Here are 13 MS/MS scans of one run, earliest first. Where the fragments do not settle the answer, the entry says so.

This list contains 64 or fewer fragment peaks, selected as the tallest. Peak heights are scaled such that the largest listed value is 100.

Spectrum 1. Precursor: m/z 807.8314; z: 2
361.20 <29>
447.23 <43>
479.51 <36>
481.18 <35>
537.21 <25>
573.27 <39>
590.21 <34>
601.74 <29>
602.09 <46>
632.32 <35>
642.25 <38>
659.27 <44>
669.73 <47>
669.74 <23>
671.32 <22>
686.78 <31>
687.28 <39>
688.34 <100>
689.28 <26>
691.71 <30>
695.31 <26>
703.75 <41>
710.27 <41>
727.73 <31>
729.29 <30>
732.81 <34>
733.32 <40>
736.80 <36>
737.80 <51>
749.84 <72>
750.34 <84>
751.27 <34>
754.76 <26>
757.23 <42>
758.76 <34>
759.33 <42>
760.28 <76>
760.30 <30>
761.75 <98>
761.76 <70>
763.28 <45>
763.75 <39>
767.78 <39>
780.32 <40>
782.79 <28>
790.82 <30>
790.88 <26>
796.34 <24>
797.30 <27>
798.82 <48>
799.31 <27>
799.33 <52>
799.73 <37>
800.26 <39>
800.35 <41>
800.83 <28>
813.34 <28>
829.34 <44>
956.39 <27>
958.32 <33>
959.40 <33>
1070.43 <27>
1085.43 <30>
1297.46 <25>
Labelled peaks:
- 447.23: y4
- 688.34: y7 +PGS
- 956.39: y9 +ST[Phospho]
- 686.78: y13^2
- 659.27: b6
- 573.27: y6-H2O
- 642.25: b6-NH3
- 829.34: b8-H3PO4
- 798.82: p-H2O^2
- 799.31: p-NH3^2
- 687.28: y13^2 M+1
- 799.33: p-H2O^2 M+1
Potential peptides:
1. QNSNSQST[Phospho]PGSSGQR (prob. 65%)
2. QNSNSQS[Phospho]TPGSSGQR (prob. 25%)

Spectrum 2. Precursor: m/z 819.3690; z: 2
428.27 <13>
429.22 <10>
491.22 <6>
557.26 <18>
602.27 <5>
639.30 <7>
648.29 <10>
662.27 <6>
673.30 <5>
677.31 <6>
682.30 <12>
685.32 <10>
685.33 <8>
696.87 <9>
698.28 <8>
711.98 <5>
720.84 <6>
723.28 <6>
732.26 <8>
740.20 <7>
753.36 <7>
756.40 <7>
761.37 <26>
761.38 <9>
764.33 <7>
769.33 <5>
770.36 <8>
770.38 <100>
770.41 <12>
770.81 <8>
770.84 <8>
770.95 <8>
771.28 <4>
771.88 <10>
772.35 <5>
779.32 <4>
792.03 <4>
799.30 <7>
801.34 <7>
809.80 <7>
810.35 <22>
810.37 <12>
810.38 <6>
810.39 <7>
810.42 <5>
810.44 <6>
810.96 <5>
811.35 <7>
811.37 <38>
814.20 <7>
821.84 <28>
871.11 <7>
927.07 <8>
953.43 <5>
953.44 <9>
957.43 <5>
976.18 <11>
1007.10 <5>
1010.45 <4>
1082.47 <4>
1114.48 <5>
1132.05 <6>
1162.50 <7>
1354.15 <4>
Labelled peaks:
- 428.27: y3 +PRR
- 682.30: y5 +SS[Phospho]
- 769.33: y6 +S
- 953.43: y8 +PS
- 557.26: b5
- 685.32: b6 +Q
- 770.38: p-H3PO4^2
- 810.35: p-H2O^2
Potential peptides:
1. EVQAEQPSSSS[Phospho]PRR (prob. 80%)
2. EVQAEQPSSS[Phospho]SPRR (prob. 5%)

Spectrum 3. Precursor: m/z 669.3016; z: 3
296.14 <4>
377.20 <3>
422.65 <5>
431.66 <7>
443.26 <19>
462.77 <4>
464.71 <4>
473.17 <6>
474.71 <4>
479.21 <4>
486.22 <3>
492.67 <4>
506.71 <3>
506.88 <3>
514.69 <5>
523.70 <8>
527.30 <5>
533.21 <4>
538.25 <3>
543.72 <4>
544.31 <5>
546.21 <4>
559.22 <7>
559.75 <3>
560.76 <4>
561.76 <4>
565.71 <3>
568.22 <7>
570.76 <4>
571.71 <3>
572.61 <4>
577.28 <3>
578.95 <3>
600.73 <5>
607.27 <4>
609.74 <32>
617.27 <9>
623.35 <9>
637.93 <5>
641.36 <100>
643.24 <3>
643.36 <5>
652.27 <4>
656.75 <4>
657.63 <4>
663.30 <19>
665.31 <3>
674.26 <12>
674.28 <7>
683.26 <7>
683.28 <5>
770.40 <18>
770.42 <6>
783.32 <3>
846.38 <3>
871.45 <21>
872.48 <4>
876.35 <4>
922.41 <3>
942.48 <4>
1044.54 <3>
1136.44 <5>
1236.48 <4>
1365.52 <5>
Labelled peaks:
- 443.26: y4
- 544.31: y5 +T
- 641.36: y6 +P
- 770.40: y7 +E
- 871.45: y8 +T
- 942.48: y9 +A
- 431.66: b8^2
- 568.22: b11^2 +TTA
- 1236.48: b12 +T
- 1365.52: b13 +E
- 683.26: b13^2
- 623.35: y6-H2O
- 422.65: b8-H2O^2
- 473.17: b9-H2O^2
- 523.70: b10-H2O^2
- 559.22: b11-H2O^2
- 609.74: b12-H2O^2
- 674.26: b13-H2O^2
- 663.30: p-H2O^3
Potential peptides:
1. SST[Phospho]PSHGQTTATEPTPAQK (prob. 30%)
2. S[Phospho]STPSHGQTTATEPTPAQK (prob. 20%)
3. SS[Phospho]TPSHGQTTATEPTPAQK (prob. 15%)
4. SSTPS[Phospho]HGQTTATEPTPAQK (prob. 15%)

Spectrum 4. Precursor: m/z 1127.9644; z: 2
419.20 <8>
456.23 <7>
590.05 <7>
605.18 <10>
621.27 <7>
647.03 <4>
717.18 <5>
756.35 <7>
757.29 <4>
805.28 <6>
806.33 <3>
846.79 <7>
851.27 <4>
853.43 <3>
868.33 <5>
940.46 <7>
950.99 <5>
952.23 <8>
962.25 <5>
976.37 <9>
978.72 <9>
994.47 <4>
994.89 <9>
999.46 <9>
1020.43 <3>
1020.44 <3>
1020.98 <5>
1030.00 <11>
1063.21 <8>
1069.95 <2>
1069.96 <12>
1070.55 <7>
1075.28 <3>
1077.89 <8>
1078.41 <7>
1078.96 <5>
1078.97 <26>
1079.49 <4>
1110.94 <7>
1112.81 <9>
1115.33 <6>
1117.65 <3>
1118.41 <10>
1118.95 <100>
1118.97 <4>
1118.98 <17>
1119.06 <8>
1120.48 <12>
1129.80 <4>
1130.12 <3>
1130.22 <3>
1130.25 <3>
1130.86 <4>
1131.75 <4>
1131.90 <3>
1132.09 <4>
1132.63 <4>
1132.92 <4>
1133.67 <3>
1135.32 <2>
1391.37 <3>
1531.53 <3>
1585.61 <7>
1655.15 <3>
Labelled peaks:
- 456.23: y4
- 853.43: y8
- 1020.43: y9 +S[Phospho]
- 756.35: b7
- 1078.97: p-H3PO4^2
- 1118.95: p-H2O^2
Potential peptides:
1. ESLSTHTS[Phospho]PSQS[Phospho]PNSVHGSR (prob. 20%)
2. ESLSTHTSPS[Phospho]QS[Phospho]PNSVHGSR (prob. 10%)
3. ESLSTHTS[Phospho]PS[Phospho]QSPNSVHGSR (prob. 10%)

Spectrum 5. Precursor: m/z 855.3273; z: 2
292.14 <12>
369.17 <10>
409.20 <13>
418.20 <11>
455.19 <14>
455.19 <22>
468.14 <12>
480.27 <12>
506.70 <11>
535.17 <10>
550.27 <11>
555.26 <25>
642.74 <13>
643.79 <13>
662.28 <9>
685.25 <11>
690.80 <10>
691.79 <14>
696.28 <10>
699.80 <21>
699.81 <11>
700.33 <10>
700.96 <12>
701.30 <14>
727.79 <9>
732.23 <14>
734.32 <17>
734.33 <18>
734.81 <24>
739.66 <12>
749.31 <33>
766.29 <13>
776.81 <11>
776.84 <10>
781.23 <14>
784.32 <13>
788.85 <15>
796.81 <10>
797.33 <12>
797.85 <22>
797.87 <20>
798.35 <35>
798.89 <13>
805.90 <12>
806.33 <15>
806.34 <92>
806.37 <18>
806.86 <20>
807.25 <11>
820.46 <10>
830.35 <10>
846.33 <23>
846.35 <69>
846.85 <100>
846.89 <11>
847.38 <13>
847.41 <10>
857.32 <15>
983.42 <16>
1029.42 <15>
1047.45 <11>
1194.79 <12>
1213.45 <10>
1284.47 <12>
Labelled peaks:
- 983.42: y7
- 699.80: y12^2
- 690.80: y12-H2O^2
- 734.32: y13-H3PO4^2
- 455.19: b6-H3PO4
- 806.34: p-H3PO4^2
- 846.33: p-H2O^2
- 734.81: y13-H3PO4^2 M+1
Potential peptides:
1. SGS[Phospho]PGSSSYEHYESR (prob. 35%)
2. SGSPGSSS[Phospho]YEHYESR (prob. 20%)
3. SGSPGS[Phospho]SSYEHYESR (prob. 15%)
4. S[Phospho]GSPGSSSYEHYESR (prob. 10%)

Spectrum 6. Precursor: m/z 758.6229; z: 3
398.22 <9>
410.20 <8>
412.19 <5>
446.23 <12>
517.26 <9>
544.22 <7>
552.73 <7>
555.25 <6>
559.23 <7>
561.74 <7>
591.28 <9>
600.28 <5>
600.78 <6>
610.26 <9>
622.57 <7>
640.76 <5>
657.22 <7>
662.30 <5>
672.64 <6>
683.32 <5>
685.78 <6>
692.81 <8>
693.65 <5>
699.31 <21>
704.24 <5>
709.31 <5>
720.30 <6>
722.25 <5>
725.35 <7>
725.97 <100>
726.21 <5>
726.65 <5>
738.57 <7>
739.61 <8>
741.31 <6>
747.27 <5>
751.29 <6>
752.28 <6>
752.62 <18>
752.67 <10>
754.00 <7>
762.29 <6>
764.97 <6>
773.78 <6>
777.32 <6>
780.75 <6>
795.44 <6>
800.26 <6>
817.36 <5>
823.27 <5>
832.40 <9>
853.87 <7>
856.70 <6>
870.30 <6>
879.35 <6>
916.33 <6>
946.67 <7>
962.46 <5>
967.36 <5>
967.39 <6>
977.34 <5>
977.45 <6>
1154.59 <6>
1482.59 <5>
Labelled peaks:
- 446.23: y4
- 517.26: y5 +A
- 832.40: y8 +SDL
- 600.28: y11^2 +THE
- 412.19: b4
- 722.25: b6 +ET[Phospho]
- 657.22: b11^2
- 591.28: y11-H2O^2
- 699.31: y13-H3PO4^2
- 704.24: b6-H2O
- 977.34: b9-H3PO4
- 773.78: b14-H3PO4^2
- 870.30: b15-H2O^2
- 725.97: p-H3PO4^3
- 752.62: p-H2O^3
- 600.78: y11^2 M+1
Potential peptides:
1. [Gln->pyro-Glu]-QRGSET[Phospho]GS[Phospho]ETHESDLAPSDK (prob. 35%)
2. [Gln->pyro-Glu]-QRGS[Phospho]ETGS[Phospho]ETHESDLAPSDK (prob. 30%)
3. [Gln->pyro-Glu]-QRGSET[Phospho]GSET[Phospho]HESDLAPSDK (prob. 10%)
4. [Gln->pyro-Glu]-QRGS[Phospho]ETGSET[Phospho]HESDLAPSDK (prob. 10%)

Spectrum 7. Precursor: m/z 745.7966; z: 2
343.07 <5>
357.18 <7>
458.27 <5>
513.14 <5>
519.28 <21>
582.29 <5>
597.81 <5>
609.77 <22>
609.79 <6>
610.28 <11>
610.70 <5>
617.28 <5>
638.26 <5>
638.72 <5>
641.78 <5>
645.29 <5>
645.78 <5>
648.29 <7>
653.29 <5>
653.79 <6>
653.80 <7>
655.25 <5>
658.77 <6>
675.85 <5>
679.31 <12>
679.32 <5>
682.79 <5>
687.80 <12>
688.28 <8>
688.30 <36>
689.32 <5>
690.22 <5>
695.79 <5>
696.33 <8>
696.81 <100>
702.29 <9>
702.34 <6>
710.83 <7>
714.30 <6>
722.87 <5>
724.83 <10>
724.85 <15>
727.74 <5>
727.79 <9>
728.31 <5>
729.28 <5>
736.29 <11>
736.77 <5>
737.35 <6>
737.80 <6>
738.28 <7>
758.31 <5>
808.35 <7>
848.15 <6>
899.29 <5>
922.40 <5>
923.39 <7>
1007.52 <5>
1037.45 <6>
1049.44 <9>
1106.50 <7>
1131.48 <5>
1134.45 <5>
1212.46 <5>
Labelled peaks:
- 519.28: y5
- 679.31: y6 +C[Carbamidomethyl]
- 808.35: y7 +E
- 922.40: y8 +N
- 658.77: y11^2 +LS[Phospho]N
- 702.29: y12^2 +S
- 609.77: y11-H3PO4^2
- 653.29: y12-H3PO4^2
- 357.18: b4-H3PO4
- 714.30: b7-H3PO4
- 1131.48: b11-H3PO4
- 696.81: p-H3PO4^2
- 653.80: y12-H3PO4^2 M+1
Potential peptides:
1. SSLS[Phospho]NNEC[Carbamidomethyl]GSLDK (prob. 95%)
Backbone bonds with an ion: 6 of 12; Order not fixed by the main ion series: L3-N5, G9-K13

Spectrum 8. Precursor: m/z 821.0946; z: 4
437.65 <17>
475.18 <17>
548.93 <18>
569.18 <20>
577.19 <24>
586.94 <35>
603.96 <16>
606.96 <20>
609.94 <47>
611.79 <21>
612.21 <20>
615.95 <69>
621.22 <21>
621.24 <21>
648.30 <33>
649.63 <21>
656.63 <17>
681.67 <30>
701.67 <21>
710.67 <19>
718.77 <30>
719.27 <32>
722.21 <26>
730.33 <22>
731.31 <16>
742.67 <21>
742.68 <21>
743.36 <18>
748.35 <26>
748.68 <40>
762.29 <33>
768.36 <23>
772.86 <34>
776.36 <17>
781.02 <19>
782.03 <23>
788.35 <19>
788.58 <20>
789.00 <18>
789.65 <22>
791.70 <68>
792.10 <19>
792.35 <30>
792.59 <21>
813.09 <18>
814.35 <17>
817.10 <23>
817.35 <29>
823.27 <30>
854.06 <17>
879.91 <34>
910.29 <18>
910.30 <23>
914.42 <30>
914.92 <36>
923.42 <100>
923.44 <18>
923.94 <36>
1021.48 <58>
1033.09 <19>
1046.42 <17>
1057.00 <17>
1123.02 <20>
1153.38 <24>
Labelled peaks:
- 722.21: y6
- 823.27: y7 +T
- 910.30: y8 +S
- 1153.38: y10 +NE
- 577.19: y10^2
- 718.77: y13^2 +PVS
- 762.29: y14^2 +S
- 1033.09: y30^3
- 879.91: b18^2
- 586.94: b18^3
- 923.42: b19^2 +S
- 615.95: b19^3
- 648.30: b20^3 +P
- 1021.48: b21^2 +V
- 748.35: b23^3 +SN
- 854.06: b26^3 +EST
- 612.21: y11-NH3^2
- 814.35: b17-H2O^2
- 914.42: b19-H2O^2
- 914.92: b19-NH3^2
- 719.27: y13^2 M+1
- 748.68: b23^3 M+1
Potential peptides:
1. SPSPSSPAAVNHHSSSDISPVSNESTSS[Phospho]S[Phospho]PGK (prob. 35%)
2. SPSPSSPAAVNHHSSSDISPVSNESTS[Phospho]SS[Phospho]PGK (prob. 30%)
3. SPSPSSPAAVNHHSSSDISPVSNESTS[Phospho]S[Phospho]SPGK (prob. 5%)
4. SPSPSSPAAVNHHSSSDISPVSNEST[Phospho]SSS[Phospho]PGK (prob. 5%)

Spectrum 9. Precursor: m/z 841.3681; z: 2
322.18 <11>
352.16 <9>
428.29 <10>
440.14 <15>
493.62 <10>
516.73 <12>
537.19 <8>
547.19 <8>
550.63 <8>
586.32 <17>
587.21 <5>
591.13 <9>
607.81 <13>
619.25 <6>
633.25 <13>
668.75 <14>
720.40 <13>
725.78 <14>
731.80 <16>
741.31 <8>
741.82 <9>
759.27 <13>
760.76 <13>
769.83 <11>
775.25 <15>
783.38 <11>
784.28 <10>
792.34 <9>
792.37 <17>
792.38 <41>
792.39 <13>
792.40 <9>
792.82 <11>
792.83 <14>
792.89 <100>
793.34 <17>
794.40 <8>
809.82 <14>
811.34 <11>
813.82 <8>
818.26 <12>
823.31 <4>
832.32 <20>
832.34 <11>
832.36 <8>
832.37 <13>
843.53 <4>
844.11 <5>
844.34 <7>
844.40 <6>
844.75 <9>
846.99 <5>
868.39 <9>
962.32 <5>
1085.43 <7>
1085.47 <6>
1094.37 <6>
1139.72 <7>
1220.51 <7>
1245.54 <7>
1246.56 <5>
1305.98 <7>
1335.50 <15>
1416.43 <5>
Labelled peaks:
- 1245.54: y11
- 1085.43: b9
- 1335.50: b11 +SY
- 792.38: p-H3PO4^2
- 832.36: p-H2O^2
Potential peptides:
1. RLS[Phospho]SSESEESYLSK (prob. 35%)
2. RLSSS[Phospho]ESEESYLSK (prob. 10%)
3. RLSS[Phospho]SESEESYLSK (prob. 10%)
4. RLSSSES[Phospho]EESYLSK (prob. 5%)

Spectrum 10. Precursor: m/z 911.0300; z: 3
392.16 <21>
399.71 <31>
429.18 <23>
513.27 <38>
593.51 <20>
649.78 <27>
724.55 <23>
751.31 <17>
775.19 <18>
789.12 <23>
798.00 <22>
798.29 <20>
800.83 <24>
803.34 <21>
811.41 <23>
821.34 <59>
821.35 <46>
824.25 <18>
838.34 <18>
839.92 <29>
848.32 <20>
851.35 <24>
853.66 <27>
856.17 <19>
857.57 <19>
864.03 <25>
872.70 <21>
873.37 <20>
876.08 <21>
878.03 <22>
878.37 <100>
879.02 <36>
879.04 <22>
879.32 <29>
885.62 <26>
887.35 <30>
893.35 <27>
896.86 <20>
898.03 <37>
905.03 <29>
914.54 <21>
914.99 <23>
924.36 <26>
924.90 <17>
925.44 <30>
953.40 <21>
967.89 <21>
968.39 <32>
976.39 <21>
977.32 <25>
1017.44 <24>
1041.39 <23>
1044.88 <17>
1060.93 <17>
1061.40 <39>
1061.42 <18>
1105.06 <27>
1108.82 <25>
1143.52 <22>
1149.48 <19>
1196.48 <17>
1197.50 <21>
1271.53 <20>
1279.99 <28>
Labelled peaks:
- 513.27: y5
- 649.78: y12^2
- 838.34: y15^2 +FDD
- 924.36: y17^2 +GD
- 967.89: y18^2 +S
- 1060.93: y20^2 +SV
- 1196.48: y23^2 +PSS
- 1279.99: y24^2 +S[Phospho]
- 853.66: y24^3
- 887.35: y16-NH3^2
- 878.37: p-H3PO4^3
- 905.03: p-H2O^3
- 968.39: y18^2 M+1
Potential peptides:
1. ATS[Phospho]PSSSVSGDFDDGHHS[Phospho]VSTPGPSR (prob. 45%)
2. ATS[Phospho]PSSSVSGDFDDGHHSVS[Phospho]TPGPSR (prob. 15%)
3. ATS[Phospho]PSSSVSGDFDDGHHSVST[Phospho]PGPSR (prob. 10%)

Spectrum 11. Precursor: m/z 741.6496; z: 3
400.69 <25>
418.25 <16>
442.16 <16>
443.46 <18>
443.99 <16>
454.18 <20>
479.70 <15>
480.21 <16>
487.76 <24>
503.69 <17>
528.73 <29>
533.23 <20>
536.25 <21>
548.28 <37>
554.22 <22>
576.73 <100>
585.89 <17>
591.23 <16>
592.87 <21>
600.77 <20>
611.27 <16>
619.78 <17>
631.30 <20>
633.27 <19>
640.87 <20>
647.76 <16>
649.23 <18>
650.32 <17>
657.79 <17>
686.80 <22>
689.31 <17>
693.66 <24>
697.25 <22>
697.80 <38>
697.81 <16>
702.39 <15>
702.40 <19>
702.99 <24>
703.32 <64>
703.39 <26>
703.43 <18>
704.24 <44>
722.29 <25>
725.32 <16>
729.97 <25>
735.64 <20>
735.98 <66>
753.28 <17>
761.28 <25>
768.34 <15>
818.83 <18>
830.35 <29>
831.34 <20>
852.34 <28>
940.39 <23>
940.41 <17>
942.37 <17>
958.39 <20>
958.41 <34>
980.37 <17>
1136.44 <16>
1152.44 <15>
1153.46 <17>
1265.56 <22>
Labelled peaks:
- 548.28: y4
- 830.35: y6 +TT[Phospho]
- 958.41: y7 +Q
- 479.70: y7^2
- 536.25: y8^2 +L
- 600.77: y9^2 +E
- 657.79: y10^2 +N
- 852.34: b7
- 1152.44: b10 +GNE
- 576.73: b10^2
- 1265.56: b11 +L
- 633.27: b11^2
- 940.39: y7-H2O
- 503.69: b9-NH3^2
- 942.37: b16-H2O^2
- 735.64: p-H2O^3
- 735.98: p-NH3^3
Potential peptides:
1. VNEHEQDGNELQTT[Phospho]PEFR (prob. 80%)
2. VNEHEQDGNELQT[Phospho]TPEFR (prob. 5%)

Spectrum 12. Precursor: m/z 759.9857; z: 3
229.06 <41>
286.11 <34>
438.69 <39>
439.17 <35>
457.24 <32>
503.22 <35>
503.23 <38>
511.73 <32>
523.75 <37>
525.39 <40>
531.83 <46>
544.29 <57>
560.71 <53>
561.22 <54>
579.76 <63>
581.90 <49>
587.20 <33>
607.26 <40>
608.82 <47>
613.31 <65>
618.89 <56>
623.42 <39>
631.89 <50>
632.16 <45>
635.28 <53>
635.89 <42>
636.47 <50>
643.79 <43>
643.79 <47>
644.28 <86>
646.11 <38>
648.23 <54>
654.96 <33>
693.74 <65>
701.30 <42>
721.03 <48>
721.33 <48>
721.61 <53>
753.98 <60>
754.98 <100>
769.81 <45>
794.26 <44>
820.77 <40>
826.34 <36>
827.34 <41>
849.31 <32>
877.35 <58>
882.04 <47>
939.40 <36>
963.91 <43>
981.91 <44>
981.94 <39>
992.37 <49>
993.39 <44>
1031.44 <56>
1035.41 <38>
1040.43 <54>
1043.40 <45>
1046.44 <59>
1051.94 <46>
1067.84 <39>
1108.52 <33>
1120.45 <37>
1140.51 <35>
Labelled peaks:
- 877.35: y7
- 992.37: y8 +D
- 1120.45: y9 +Q
- 560.71: y9^2
- 579.76: b10^2
- 643.79: b11^2 +Q
- 701.30: b12^2 +D
- 511.73: y9-H3PO4^2
- 1140.51: b10-H2O
- 635.28: b11-NH3^2
- 1043.40: b18-H2O^2
- 753.98: p-H2O^3
- 561.22: y9^2 M+1
Potential peptides:
1. SLSEIHS[Phospho]PNIQDSS[Phospho]FDSVR (prob. 20%)
2. SLSEIHS[Phospho]PNIQDSSFDS[Phospho]VR (prob. 15%)
3. S[Phospho]LSEIHSPNIQDSS[Phospho]FDSVR (prob. 5%)
4. S[Phospho]LSEIHSPNIQDSSFDS[Phospho]VR (prob. 5%)

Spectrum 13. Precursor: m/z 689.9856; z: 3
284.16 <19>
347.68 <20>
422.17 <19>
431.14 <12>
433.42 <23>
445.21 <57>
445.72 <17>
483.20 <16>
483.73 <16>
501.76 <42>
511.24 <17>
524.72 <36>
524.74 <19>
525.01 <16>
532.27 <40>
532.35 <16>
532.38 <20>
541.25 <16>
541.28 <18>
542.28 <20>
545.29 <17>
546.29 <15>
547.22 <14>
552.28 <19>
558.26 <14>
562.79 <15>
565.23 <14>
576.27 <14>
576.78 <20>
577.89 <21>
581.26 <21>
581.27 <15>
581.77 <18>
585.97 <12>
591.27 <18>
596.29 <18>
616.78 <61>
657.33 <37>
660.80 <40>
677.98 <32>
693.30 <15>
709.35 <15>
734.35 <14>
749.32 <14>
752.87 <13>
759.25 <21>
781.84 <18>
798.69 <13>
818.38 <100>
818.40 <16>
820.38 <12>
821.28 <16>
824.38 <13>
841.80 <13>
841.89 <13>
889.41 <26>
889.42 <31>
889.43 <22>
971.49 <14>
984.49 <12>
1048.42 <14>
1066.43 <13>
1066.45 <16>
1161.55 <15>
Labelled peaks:
- 818.38: y6
- 889.42: y7 +A
- 445.21: y7^2
- 501.76: y8^2 +I
- 552.28: y9^2 +T
- 483.20: b9^2
- 1066.45: b10 +T
- 984.49: y8-H2O
- 547.22: b5-H2O
- 1048.42: b10-H2O
- 524.72: b10-H2O^2
- 541.28: b11-H3PO4^2
- 581.27: b11-H2O^2
- 581.77: b11-NH3^2
- 616.78: b12-H2O^2
- 660.80: b13-NH3^2
- 841.89: b16-H3PO4^2
- 657.33: p-H3PO4^3
Potential peptides:
1. AKS[Phospho]PTPESSTIASY[Phospho]VTLR (prob. 50%)
2. AKSPT[Phospho]PESSTIASY[Phospho]VTLR (prob. 20%)
3. AKSPTPES[Phospho]STIASY[Phospho]VTLR (prob. 5%)

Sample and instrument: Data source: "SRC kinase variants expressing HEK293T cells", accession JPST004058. The biological source of the sample is Homo sapiens. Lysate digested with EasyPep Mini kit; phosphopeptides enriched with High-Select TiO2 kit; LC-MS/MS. Sample details: strain: HEK293T; material: cell lysate; extract: TiO2 phosphopeptide enrichment. The digestion used trypsin.